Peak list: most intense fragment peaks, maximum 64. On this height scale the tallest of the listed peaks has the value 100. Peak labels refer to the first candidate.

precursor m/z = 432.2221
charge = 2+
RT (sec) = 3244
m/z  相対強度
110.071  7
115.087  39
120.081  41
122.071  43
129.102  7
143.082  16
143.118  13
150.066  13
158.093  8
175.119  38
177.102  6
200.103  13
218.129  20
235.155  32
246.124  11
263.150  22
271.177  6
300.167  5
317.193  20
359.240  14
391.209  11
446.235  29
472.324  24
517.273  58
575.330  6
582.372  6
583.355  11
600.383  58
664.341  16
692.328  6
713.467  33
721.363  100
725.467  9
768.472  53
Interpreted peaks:
  175.12 y(1) +R
  317.19 y(3) +AA
  446.24 y(4) +E
  517.27 y(5) +A
  664.34 y(6) +F
  721.36 y(7) +G
  143.08 b(1) +(carb)-V
  200.10 b(2) +G
  158.09 y(1)-NH3
  300.17 y(3)-NH3
  115.09 a(1)
  120.08 imm F
Shortlist:
  (carb)-VGFAEAAR (almost certain)
Modifications: carbamylation on the N-terminus
Chemical formula: C37H58N12O12
Calculated mass: 862.4297 Da
Precursor mass error: -0.1 ppm
Intensity explained: 48%
Bond coverage: 6 of 7
Source protein: Cathepsin D (CTSD, P07339)
Taxon: Homo sapiens
Neutral mass: 862.430 Da

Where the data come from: The sample is from Homo sapiens. Protease for the digest: trypsin. Fragmented using HCD.